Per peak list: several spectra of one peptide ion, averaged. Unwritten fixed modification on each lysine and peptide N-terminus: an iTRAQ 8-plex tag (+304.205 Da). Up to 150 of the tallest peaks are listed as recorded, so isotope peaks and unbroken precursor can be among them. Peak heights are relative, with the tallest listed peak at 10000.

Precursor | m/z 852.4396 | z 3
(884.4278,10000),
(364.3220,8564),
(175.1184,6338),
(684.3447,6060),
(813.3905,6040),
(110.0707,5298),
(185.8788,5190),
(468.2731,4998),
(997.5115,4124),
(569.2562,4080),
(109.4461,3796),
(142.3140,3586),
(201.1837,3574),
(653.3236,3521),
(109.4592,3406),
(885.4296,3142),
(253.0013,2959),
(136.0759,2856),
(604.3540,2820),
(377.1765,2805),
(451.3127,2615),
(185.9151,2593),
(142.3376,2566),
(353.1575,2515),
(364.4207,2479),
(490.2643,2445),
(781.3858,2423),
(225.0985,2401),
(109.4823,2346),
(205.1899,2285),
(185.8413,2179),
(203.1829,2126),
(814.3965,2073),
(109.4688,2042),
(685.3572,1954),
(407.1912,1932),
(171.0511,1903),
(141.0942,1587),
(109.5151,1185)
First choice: YTDEALVAAAQLSHQYISDR 0.99
Formula: C105[13C]7H175N30[15N]O37; Calculated monoisotopic mass: 2554.2970 Da; Explained intensity: 51%; Backbone bonds with an ion: 10 of 19; Protein: Chaperone protein ClpC2, chloroplastic (CLPC2, Q9SXJ7); Organism: Arabidopsis thaliana
Explained peaks:
110.0707,imm(H)
136.0759,imm(Y)
175.1184,y(1)
225.0985,int SH
353.1575,int SHQ
377.1765,y(3)
468.2731,b(1)
490.2643,y(4)
653.3236,y(5)
684.3447,b(3)
685.3572,b(3) M+1
781.3858,y(6)
813.3905,b(4)
814.3965,b(4) M+1
884.4278,b(5)
885.4296,b(5) M+1
997.5115,b(6)

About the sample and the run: The analysed material came from Arabidopsis thaliana. Fragmentation was done with HCD.